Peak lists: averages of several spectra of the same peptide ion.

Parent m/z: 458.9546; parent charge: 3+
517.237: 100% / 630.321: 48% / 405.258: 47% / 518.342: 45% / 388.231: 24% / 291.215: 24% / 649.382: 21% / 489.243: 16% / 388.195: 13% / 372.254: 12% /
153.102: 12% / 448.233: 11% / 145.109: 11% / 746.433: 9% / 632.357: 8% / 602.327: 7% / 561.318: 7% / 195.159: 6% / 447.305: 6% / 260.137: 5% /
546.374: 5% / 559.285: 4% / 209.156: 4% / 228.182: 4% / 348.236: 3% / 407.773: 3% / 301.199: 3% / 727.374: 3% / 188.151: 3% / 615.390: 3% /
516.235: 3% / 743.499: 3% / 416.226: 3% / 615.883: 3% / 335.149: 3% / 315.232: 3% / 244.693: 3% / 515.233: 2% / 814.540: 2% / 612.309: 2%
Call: (itraq4)-K(itraq4)VLNAIIC(cam)R - fairly high, 90%
Elemental formula: C55[13C]6H111N17[15N]2O14S
Calculated monoisotopic mass: 1373.8421 Da
Intensity explained: 13%
Interpreted peaks: 145.109 whole tag, 209.156 b1(2+), 315.232 b3(2+), 335.149 y2, 372.254 b4(2+), 407.773 b5(2+), 448.233 y3, 561.318 y4, 632.357 y5, 743.499 b4, 814.540 b5

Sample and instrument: This sample is of Plasmodium falciparum origin. Fragmentation type: HCD.